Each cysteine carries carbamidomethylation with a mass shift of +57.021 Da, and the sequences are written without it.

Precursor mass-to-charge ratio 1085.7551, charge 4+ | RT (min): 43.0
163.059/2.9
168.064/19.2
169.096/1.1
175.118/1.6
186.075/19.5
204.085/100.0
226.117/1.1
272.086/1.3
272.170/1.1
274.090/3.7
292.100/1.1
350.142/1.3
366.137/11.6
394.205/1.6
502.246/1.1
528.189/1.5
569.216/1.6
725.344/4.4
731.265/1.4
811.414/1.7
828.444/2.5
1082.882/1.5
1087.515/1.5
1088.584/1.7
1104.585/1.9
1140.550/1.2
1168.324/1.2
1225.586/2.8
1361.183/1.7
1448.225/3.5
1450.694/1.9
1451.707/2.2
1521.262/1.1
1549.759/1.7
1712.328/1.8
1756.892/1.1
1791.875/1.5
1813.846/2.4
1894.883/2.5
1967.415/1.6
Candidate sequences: none found
Measured neutral mass: 4338.991 Da

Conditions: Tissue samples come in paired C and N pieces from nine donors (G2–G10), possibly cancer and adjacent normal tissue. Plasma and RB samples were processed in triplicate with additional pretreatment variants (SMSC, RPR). The enzyme used for digestion was trypsin. Which fragmentation method? HCD.